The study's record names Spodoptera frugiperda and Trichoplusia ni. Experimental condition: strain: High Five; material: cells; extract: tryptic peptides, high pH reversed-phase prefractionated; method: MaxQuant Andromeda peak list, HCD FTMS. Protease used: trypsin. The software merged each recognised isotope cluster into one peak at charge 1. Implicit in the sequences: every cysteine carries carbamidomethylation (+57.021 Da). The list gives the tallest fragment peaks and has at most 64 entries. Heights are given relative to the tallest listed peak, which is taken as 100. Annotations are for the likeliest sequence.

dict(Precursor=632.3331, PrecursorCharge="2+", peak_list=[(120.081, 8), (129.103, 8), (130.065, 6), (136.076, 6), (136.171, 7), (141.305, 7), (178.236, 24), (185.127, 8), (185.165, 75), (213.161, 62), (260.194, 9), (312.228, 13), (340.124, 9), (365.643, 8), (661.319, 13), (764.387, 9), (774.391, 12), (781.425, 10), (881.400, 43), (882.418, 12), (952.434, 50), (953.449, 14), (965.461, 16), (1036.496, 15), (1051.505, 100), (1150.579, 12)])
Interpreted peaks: 260.194 y2, 661.319 y6, 881.400 y8, 952.434 y9, 1051.505 y10, 1150.579 y11, 213.161 b2, 312.228 b3, 129.103 y1-H2O, 185.165 a2, 136.076 imm. Y
Suggested sequence: IVVAGYDNGDLK, 99%
Mods: none
Chemical formula: C56H90N14O19
Error: +0.8 ppm
Cleavages seen: 6 of 11
Order not fixed by the main ion series: G5-Y6, D7-D10, L11-K12